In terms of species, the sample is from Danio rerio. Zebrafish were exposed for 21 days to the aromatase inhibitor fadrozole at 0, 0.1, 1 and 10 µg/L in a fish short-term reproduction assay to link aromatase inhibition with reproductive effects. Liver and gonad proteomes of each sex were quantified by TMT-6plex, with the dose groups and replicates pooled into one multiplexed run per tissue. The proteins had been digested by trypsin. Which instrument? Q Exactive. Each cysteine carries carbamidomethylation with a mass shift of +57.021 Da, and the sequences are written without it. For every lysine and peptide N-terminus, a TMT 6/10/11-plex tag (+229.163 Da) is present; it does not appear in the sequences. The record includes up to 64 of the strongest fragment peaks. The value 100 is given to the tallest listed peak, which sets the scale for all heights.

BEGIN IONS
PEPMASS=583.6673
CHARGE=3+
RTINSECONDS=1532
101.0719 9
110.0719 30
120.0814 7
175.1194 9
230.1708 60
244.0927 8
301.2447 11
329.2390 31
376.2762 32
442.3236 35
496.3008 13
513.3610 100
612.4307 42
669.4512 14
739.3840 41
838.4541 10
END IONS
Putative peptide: VLAVGNQVNEAHLR
Match confidence: 0.99
Modifications: only the fixed ones
Chemical formula: C73[13C]4H130N23[15N]O22
Precursor error: -5.4 ppm
Explained intensity: 91%
Cleavages seen: 9 of 13
Protein: Collagen alpha-1(VI) chain (col6a1, A0AB32U3A8)
Organism: Danio rerio
Precursor neutral mass: 1747.980 Da
Specificity: one end was not made by the enzyme
Order not fixed by the main ion series: N6-Q7, N9-E10, A11-L13
Marked peaks: 101.0719: Imm-Q | 110.0719: Imm-H | 175.1194: y1+ | 230.1708: cleaved tag | 244.0927: NE internal | 301.2447: a1+ | 329.2390: b1+ | 442.3236: b2+ | 496.3008: y4+ | 513.3610: b3+ | 612.4307: b4+ | 669.4512: b5+ | 739.3840: y6+ | 838.4541: y7+